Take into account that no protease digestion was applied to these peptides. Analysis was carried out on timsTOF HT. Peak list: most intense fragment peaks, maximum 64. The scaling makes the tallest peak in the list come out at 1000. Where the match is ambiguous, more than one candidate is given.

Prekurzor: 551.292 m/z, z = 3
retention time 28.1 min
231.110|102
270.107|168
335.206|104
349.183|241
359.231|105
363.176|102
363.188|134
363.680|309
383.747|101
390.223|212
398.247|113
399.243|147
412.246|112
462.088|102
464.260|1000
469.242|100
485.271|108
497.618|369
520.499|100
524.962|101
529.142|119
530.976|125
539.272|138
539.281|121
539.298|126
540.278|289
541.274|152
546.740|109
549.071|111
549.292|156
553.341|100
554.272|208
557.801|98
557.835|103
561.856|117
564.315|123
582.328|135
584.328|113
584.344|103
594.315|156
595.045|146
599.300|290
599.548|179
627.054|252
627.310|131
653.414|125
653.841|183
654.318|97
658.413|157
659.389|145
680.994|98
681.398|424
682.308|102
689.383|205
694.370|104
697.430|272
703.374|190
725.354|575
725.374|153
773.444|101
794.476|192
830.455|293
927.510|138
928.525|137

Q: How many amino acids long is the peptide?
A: A total of 15 residues.

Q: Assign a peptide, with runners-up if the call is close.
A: AAKHMWPGDIKAVLD (prob. 0.99)

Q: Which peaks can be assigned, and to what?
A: 658.413 = y6, 773.444 = y7 +D, 830.455 = y8 +G, 927.510 = y9 +P, 464.260 = y9²⁺, 539.272 = b5, 725.354 = b6 +W, 363.176 = b6²⁺, 554.272 = b10²⁺, 653.841 = b12²⁺ +KA, 703.374 = b13²⁺ +V, 390.223 = b4-H2O, 694.370 = b13-H2O²⁺, 270.107 = internal-PGD

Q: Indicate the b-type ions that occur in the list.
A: b5, b6, b10, b12 and b13.